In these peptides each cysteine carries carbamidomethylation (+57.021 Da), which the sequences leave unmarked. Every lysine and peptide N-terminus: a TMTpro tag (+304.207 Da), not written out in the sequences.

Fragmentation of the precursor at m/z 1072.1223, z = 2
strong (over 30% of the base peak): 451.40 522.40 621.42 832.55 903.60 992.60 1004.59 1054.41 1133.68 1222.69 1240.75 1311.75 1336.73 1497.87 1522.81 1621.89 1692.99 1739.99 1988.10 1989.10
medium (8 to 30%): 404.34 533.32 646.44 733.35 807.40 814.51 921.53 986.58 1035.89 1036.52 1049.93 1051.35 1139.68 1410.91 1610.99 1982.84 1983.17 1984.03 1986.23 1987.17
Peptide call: VELSVATFANWVAK
Est. probability: 0.99
Modified residues: only the fixed ones | Elemental formula: C88[13C]14H161N19[15N]4O26 | Monoisotopic mass: 2142.2334 Da | Explained intensity: 79% | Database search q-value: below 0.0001 | Precursor neutral mass: 2142.230 Da | Order not shown by the fragments: none
Labelled peaks: [(451.40, "y1"), (522.40, "y2"), (621.42, "y3"), (807.40, "y4"), (921.53, "y5"), (992.60, "y6"), (1139.68, "y7"), (1240.75, "y8"), (1311.75, "y9"), (1410.91, "y10"), (1497.87, "y11"), (1610.99, "y12"), (1739.99, "y13"), (404.34, "b1"), (533.32, "b2"), (646.44, "b3"), (733.35, "b4"), (832.55, "b5"), (903.60, "b6"), (1004.59, "b7"), (1222.69, "b9"), (1336.73, "b10"), (1522.81, "b11"), (1621.89, "b12"), (1692.99, "b13"), (814.51, "b5-18"), (986.58, "b7-18"), (1133.68, "b8-18")]

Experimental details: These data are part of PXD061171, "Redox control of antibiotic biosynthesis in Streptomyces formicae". The origin of the sample is Streptomyces formicae. Recorded for this sample: material: whole-cell biomass; medium: SFM agar; time: 5 days growth. The peptides result from digestion with trypsin. Mass spectrometer Orbitrap Eclipse, fragmentation CID. Fragment m/z values are accurate only to about 0.5.